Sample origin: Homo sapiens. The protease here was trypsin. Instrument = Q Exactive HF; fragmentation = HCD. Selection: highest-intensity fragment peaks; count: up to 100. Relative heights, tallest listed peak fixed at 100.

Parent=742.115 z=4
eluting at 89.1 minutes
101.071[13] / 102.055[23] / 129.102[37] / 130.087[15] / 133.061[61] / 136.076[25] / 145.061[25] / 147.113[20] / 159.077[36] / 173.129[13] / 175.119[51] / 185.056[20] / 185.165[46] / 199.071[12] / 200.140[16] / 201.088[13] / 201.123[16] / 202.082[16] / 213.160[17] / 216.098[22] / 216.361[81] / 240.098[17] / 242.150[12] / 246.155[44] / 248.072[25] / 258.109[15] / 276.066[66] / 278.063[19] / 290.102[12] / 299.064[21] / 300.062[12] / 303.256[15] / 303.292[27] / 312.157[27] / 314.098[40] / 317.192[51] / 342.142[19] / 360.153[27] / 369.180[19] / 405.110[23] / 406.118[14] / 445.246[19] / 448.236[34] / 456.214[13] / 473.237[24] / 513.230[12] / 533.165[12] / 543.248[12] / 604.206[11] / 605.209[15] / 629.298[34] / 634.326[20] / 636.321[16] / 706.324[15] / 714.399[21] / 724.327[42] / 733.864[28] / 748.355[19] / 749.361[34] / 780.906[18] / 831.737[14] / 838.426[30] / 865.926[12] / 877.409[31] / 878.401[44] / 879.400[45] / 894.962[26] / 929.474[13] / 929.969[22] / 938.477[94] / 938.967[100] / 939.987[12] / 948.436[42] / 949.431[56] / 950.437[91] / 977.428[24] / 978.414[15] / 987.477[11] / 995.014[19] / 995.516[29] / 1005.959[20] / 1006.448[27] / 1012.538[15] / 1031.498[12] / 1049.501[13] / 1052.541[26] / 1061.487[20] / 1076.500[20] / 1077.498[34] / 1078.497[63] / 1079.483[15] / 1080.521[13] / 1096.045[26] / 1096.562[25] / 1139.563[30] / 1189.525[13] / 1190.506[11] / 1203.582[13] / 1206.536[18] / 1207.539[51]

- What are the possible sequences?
  TGSNISGASSDISLDEQYKHQLEETKK, probability 99%

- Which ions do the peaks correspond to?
  147.113 y1 | 1012.538 y8 | 780.906 y12^2 | 838.426 y13^2 | 894.962 y14^2 | 938.477 y15^2 | 995.014 y16^2 | 1052.541 y17^2 | 1096.045 y18^2 | 1139.563 y19^2 | 1203.582 y21^2 | 831.737 y22^3 | 159.077 b2 | 360.153 b4 | 473.237 b5 | 977.428 b11 | 129.102 y1-18 | 130.087 y1-17 | 995.516 y8-17 | 929.474 y15-18^2 | 929.969 y15-17^2 | 342.142 b4-18 | 456.214 b5-17 | 543.248 b6-17 | 216.098 int(SGA) | 101.071 Imm-Q | 102.055 Imm-E | 136.076 Imm-Y
Apparently also in the isolation window: DC(cam)EQAENWMAAR [z=2] - 175.119 y1 | 246.155 y2 | 276.066 b2 | 317.192 y3 | 405.110 b3 | 448.236 y4 | 533.165 b4 | 604.206 b5 | 748.355 y6 | 948.436 y8 | 1076.500 y9